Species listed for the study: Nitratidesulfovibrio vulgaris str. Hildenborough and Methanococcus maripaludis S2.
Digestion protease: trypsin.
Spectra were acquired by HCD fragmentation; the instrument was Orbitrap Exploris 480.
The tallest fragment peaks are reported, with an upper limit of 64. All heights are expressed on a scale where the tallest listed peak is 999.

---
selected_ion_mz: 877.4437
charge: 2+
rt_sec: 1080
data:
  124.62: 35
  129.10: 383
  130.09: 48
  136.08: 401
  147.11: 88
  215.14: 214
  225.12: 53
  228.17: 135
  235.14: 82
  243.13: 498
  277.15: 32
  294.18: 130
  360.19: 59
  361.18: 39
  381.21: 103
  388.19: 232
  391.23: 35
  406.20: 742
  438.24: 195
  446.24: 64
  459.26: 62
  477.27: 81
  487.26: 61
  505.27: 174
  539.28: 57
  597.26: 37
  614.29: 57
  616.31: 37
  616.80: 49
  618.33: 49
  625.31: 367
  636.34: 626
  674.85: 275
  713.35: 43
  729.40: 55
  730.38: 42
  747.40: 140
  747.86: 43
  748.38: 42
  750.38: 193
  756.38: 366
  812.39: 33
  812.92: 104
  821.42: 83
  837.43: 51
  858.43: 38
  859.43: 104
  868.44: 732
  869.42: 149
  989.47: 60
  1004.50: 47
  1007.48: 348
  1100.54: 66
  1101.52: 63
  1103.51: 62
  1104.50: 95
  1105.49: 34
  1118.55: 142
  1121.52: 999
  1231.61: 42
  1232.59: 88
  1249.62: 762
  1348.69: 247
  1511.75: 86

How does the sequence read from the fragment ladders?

Precursor (2+) at m/z 877.4437: neutral mass 1752.873 Da.

y series, read from the C-terminus, starting from water plus a proton (19.018):
y1 147.11: +128.09 = K
y2 294.18: +147.07 = F
y3 381.21: +87.03 = S
y4 438.24: +57.03 = G
y5 539.28: +101.04 = T
y6 636.34: +97.06 = P
y7 750.38: +114.04 = N
y8 821.42: +71.04 = A
y ion 1007.48: +186.06 = a gap that fits W, or A + D, or E + G (order open)
y ion 1121.52: +114.04 = N
y ion 1249.62: +128.10 = K
y ion 1348.69: +99.07 = V
y ion 1511.75: +163.06 = Y
From the last y ion to the intact peptide (MH+): 242.13 = a gap that fits E + L/I, or K + N (order open)

Stepping through the b ions from the N-terminus, beginning from a proton (1.007):
b2 243.13: +242.12 = a gap that fits E + L/I, or K + N (order open)
b3 406.20: +163.07 = Y
b4 505.27: +99.07 = V
b6 747.40: +242.13 = a gap that fits E + L/I, or K + N (order open)
b ion 1004.50: +257.10 = a gap that fits A + W, or E + Q (order open)
b ion 1118.55: +114.05 = N

So far the sequence reads [gap 242.12]YVKN[gap 186.06]ANPTGSFK, with masses in place of the unread parts.

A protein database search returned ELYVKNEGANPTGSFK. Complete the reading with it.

EL accounts for the 242.12 gap (calc. 242.127).
EG accounts for the 186.06 gap (calc. 186.064).
Its calculated mass is 1752.868 Da, and the precursor gives 1752.873.

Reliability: 99%
Ion assignments: 129.10 -> y1-H2O, 130.09 -> y1-NH3, 136.08 -> imm(Y), 147.11 -> y1, 215.14 -> a2, 225.12 -> b2-H2O, 228.17 -> internal-VK, 243.13 -> b2, 277.15 -> y2-NH3, 294.18 -> y2, 381.21 -> y3, 388.19 -> b3-H2O, 391.23 -> internal-YVK, 406.20 -> b3, 438.24 -> y4, 477.27 -> a4, 487.26 -> b4-H2O, 505.27 -> b4, 539.28 -> y5, 616.31 -> y12-H2O 2+, 616.80 -> y12-NH3 2+, 618.33 -> y6-H2O, 625.31 -> y12 2+, 636.34 -> y6, 674.85 -> y13 2+, 729.40 -> b6-H2O, 730.38 -> b6-NH3, 747.40 -> b6, 747.86 -> y14-NH3 2+, 750.38 -> y7, 756.38 -> y14 2+, 812.92 -> y15 2+, 821.42 -> y8, 858.43 -> b7-H2O, 868.44 -> parent-H2O 2+, 989.47 -> y10-H2O, 1004.50 -> b9, 1007.48 -> y10, 1100.54 -> b10-H2O, 1101.52 -> b10-NH3, 1103.51 -> y11-H2O, 1104.50 -> y11-NH3, 1118.55 -> b10, 1121.52 -> y11, 1231.61 -> y12-H2O, 1232.59 -> y12-NH3, 1249.62 -> y12, 1348.69 -> y13, 1511.75 -> y14